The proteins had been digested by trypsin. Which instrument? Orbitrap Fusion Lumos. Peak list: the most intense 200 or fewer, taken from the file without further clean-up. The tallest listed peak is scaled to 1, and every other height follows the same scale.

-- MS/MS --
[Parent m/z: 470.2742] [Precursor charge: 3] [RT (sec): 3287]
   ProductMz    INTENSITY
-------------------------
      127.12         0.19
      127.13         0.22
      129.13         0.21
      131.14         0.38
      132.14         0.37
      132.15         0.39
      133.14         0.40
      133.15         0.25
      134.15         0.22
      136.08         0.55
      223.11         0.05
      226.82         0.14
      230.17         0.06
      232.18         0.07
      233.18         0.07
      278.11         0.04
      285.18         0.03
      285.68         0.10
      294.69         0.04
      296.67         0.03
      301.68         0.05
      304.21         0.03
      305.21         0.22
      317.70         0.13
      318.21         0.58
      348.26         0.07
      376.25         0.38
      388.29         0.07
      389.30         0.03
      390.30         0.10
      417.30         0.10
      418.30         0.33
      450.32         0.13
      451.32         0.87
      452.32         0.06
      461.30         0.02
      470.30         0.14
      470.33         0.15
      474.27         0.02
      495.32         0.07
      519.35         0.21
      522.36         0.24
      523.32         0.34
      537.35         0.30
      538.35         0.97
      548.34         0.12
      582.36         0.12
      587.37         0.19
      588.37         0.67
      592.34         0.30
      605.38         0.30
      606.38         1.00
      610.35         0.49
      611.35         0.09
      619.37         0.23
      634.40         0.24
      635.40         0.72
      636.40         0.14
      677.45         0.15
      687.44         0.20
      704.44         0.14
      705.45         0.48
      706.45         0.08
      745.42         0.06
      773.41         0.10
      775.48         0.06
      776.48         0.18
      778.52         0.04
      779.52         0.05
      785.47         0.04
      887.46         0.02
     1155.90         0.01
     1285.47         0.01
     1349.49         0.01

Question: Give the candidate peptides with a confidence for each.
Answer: (+304.21)-AFSYNAK(+304.21) [very strong]

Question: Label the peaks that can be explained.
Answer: 127.12 [reporter ion], 127.13 [reporter ion], 129.13 [reporter ion], 131.14 [reporter ion], 132.14 [reporter ion], 132.15 [reporter ion], 133.14 [reporter ion], 133.15 [reporter ion], 134.15 [reporter ion], 136.08 [immonium Y], 305.21 [intact tag], 348.26 [a1+], 376.25 [b1+], 451.32 [y1+], 452.32 [y1+ isotope], 495.32 [a2+], 522.36 [y2+], 523.32 [b2+], 582.36 [a3+], 592.34 [b3-H2O+], 610.35 [b3+], 611.35 [b3+ isotope], 619.37 [y3-NH3+], 745.42 [a4+], 773.41 [b4+], 887.46 [b5+]

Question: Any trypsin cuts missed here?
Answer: None.

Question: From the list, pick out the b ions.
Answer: b1, b2, b3, b4 and b5.

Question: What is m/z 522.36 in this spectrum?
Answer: m/z 522.36: y2+, the last 2 residues (AK), charge 1+.

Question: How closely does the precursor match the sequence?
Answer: Error in ppm: 0.0 (calculated m/z 470.2742).